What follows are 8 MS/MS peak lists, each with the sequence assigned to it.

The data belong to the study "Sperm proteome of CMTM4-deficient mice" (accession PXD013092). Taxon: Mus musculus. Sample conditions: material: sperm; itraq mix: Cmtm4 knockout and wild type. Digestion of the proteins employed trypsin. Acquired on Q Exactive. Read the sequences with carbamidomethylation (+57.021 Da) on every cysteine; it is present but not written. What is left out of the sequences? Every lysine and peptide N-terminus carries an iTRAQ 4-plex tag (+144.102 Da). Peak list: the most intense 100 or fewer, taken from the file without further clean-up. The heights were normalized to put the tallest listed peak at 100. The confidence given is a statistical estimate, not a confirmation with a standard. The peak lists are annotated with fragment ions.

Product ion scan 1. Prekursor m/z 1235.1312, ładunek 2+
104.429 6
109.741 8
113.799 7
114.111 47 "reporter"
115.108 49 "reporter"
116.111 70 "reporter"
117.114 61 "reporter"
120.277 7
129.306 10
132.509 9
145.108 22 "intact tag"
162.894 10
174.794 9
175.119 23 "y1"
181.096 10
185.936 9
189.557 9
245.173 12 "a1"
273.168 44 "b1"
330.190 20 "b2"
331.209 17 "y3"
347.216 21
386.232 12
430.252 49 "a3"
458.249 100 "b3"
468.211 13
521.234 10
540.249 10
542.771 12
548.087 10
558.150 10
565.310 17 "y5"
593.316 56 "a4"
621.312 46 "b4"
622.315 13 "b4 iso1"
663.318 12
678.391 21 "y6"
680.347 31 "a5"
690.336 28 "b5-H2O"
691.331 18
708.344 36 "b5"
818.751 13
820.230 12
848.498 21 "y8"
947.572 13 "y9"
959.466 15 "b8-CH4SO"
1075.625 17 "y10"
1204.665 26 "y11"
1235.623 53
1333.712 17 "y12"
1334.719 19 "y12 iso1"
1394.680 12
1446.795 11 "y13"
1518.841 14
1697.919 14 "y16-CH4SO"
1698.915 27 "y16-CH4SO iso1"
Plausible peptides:
* QGQYSPM[+15.9949]AIEEQVAVIYAGVR, 0.99
Mass error: -0.5 ppm

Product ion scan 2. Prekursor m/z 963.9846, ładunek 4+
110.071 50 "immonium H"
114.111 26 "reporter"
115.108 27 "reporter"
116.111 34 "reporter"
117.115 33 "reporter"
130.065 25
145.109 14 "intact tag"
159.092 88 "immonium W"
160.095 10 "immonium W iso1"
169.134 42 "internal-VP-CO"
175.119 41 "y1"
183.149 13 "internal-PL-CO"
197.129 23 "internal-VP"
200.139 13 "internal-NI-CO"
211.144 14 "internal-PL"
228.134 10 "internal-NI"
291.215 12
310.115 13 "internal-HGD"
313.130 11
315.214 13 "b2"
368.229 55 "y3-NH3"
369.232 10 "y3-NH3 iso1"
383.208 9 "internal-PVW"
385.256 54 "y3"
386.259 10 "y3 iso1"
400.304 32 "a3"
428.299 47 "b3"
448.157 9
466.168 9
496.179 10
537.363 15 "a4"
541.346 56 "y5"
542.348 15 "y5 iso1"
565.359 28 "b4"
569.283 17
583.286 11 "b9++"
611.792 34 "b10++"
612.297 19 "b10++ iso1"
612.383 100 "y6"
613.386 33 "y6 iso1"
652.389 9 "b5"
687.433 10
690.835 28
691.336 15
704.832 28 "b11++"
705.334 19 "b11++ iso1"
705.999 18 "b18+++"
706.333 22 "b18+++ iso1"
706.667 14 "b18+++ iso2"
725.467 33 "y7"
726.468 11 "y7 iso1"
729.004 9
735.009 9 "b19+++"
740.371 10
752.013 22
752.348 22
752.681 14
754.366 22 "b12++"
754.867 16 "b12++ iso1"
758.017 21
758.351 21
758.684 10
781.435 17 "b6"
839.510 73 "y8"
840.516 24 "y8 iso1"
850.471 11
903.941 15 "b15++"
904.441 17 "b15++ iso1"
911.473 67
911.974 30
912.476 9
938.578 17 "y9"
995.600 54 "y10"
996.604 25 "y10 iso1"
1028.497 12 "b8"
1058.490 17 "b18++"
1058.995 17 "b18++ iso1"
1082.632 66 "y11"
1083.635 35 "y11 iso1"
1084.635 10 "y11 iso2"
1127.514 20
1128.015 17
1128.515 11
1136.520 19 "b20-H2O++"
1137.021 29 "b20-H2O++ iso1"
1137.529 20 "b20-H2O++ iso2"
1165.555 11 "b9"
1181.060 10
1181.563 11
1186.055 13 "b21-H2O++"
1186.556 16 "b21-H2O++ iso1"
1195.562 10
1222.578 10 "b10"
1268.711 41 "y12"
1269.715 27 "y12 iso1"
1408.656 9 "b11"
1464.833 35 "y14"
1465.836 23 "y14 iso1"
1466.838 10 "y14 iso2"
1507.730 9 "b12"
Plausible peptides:
* LGIHSESCHGWVLGEHGDSSVPVWSGVNIAGVPLR, 0.99
Mass error: -5.0 ppm

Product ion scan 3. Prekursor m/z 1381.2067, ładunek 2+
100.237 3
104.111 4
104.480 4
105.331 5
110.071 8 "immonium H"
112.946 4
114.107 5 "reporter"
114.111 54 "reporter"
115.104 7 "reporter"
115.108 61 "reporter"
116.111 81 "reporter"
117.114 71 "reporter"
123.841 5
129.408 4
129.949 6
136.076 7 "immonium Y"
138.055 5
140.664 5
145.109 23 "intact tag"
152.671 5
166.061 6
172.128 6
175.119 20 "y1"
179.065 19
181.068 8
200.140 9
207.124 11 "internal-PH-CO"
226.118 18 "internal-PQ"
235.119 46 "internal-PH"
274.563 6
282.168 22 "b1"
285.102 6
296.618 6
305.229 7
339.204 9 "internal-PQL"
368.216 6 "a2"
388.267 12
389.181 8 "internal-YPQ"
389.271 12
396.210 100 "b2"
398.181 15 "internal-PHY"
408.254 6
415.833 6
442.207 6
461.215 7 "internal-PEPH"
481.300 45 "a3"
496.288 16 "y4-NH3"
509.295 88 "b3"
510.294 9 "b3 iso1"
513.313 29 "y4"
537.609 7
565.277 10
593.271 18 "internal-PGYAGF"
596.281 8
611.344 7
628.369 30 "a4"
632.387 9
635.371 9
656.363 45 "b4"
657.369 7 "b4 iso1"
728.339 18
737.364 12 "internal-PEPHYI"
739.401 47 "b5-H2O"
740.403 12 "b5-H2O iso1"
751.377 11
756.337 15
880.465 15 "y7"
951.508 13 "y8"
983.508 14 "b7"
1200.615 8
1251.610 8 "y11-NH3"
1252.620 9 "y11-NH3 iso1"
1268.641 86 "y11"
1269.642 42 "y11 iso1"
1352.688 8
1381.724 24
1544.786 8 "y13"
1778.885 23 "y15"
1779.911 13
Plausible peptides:
* HNLFTPEPHYIPGYAGFYPQLR, 0.99
Mass error: +2.0 ppm

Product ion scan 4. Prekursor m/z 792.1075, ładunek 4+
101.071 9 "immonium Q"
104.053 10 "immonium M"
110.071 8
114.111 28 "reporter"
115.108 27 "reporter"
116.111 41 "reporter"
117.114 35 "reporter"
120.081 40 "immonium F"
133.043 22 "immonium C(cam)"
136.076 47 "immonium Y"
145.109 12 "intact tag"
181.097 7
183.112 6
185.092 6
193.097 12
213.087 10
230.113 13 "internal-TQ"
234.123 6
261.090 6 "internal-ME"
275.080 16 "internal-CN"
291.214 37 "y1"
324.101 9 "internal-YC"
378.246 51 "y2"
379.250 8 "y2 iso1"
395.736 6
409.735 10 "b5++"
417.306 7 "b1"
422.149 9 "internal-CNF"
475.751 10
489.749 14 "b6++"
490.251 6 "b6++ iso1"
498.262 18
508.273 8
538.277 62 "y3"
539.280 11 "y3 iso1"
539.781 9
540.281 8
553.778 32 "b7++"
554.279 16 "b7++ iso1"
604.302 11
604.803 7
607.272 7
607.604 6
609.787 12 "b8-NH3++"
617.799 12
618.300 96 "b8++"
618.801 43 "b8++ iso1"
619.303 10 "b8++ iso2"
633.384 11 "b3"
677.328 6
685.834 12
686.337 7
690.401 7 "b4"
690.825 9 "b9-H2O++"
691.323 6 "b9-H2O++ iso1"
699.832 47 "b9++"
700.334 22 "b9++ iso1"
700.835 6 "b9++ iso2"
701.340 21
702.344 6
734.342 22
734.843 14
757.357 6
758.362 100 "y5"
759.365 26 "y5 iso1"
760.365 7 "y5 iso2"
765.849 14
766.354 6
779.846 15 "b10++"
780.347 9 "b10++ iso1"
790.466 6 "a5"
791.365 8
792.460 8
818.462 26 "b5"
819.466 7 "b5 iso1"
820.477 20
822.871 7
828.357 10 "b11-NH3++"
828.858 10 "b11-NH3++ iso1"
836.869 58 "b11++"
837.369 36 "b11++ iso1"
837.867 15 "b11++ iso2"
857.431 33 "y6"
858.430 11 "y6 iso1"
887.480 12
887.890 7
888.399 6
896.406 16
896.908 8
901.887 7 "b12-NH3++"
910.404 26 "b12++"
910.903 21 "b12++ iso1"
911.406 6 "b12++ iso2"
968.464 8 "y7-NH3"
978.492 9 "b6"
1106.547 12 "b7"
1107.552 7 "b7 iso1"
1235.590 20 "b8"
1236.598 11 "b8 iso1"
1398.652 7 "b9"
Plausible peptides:
* KSEGQCQEYCNFMETQVGYCSK, 0.99
Mass error: -0.9 ppm

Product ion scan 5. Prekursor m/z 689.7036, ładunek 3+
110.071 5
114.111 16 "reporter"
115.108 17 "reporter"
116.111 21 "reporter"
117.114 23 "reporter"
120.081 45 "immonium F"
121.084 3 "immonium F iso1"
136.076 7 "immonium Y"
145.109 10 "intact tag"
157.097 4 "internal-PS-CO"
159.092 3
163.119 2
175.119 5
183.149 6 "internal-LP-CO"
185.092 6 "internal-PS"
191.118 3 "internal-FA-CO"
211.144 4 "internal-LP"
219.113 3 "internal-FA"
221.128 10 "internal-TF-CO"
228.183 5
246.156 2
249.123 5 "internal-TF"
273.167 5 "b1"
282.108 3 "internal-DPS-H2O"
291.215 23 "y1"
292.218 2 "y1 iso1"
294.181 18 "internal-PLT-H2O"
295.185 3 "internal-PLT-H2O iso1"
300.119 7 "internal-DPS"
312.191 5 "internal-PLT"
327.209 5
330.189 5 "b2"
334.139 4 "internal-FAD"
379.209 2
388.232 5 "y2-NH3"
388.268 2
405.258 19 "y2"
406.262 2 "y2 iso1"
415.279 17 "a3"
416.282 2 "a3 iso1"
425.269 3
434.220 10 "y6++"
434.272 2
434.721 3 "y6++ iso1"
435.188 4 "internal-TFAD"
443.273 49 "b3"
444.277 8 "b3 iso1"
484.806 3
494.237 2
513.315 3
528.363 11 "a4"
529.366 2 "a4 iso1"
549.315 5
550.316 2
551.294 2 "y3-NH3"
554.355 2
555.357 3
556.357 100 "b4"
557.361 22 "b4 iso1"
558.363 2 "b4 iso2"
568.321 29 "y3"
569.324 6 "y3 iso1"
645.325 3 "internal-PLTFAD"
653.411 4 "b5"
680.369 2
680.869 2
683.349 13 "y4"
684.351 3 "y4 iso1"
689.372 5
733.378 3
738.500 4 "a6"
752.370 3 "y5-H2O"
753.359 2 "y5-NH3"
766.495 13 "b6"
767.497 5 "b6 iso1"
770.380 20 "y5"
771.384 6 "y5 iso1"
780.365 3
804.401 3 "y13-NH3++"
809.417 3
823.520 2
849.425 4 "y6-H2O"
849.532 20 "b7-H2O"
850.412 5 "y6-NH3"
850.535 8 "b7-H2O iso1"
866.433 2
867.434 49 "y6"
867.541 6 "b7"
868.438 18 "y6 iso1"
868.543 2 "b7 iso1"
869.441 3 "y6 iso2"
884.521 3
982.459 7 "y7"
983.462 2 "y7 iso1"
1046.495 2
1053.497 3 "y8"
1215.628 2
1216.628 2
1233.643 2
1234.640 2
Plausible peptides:
* QGLLPLTFADPSDYNK, 0.99
Mass error: -1.8 ppm

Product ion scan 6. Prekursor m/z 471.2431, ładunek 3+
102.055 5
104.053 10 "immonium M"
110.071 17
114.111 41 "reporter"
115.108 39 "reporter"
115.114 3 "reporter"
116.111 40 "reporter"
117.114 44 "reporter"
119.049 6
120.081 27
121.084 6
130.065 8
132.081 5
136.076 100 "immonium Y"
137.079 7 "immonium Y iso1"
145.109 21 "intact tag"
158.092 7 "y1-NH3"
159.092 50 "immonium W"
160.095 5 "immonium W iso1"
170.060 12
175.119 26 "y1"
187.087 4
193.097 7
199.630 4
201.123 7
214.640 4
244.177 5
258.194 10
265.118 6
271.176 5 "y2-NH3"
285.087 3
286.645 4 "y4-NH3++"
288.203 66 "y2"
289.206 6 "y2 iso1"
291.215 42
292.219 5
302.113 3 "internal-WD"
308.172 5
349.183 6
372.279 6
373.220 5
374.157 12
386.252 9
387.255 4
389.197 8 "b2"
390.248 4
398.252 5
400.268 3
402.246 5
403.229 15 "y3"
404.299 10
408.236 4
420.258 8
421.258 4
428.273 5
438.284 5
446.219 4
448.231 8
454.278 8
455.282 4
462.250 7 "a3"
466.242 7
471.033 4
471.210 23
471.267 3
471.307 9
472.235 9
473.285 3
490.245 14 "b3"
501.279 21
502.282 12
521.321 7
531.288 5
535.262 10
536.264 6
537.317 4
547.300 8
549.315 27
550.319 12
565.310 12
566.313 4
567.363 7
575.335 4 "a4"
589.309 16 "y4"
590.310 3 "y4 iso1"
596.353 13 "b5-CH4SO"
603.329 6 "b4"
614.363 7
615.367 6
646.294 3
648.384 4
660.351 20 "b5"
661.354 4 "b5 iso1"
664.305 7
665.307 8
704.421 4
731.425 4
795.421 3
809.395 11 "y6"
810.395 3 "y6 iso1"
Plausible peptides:
* PM[+15.9949]TLGYWDIR, 0.99
Mass error: -0.9 ppm

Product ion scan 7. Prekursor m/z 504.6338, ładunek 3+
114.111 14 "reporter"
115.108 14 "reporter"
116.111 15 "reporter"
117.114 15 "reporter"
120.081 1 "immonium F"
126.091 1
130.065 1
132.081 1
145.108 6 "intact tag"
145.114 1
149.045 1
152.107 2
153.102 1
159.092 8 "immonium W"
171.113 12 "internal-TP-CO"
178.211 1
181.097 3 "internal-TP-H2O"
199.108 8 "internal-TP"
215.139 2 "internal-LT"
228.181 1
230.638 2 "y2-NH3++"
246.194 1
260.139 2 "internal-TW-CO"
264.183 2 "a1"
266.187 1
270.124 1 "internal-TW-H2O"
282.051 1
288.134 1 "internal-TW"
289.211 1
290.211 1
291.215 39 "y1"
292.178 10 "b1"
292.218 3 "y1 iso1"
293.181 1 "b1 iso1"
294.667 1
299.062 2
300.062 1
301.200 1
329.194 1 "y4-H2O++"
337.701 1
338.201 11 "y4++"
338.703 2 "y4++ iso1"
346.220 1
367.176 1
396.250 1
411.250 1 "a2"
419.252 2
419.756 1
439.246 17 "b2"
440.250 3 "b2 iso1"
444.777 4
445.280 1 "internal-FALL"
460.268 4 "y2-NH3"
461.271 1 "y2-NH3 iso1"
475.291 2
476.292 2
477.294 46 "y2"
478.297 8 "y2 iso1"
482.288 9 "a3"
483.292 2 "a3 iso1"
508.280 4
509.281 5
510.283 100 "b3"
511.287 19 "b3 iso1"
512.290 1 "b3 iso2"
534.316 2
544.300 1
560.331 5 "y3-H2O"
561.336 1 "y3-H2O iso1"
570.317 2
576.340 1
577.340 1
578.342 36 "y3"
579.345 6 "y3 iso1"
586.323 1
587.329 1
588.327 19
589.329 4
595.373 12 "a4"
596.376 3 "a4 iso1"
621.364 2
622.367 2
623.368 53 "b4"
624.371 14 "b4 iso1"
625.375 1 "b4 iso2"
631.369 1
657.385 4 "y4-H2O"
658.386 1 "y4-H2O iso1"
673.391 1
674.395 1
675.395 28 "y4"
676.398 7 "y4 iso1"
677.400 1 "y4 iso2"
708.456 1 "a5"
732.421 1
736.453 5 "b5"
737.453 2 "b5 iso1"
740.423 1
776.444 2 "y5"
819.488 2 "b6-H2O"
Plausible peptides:
* FFALLTPTWK, 0.99
Mass error: +0.3 ppm

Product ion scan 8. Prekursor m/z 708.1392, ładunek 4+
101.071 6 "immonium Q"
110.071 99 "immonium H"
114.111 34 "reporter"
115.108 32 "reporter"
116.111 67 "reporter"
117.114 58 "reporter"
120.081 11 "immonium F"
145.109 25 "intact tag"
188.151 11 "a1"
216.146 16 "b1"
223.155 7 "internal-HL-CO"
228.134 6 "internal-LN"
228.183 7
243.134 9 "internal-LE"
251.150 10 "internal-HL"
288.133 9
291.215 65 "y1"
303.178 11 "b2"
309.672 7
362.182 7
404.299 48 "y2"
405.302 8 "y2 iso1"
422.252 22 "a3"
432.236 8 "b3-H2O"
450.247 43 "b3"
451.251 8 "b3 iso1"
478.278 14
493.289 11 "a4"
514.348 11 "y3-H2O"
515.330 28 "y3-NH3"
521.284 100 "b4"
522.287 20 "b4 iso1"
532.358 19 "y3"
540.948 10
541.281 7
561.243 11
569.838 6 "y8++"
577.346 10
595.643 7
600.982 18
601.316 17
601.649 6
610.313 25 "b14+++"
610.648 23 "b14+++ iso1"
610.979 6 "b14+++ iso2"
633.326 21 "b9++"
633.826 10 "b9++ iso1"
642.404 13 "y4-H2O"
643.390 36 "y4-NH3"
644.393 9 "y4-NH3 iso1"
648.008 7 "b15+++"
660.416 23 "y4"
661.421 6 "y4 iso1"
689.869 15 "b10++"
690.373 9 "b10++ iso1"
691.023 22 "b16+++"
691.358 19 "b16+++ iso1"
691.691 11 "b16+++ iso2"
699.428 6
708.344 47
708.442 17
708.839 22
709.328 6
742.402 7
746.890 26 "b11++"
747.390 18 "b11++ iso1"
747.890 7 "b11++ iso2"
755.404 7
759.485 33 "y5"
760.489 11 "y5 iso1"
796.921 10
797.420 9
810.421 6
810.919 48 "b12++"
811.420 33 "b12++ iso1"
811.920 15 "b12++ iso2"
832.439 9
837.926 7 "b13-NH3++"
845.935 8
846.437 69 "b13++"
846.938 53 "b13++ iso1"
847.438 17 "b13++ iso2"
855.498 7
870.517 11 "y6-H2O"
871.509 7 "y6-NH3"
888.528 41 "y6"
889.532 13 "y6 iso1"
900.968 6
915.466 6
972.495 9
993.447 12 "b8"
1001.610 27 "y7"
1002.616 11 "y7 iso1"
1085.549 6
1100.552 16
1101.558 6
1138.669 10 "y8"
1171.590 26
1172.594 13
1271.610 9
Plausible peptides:
* ASFAPMEDKLNQAHLEVQQLK, 0.99
Mass error: +2.0 ppm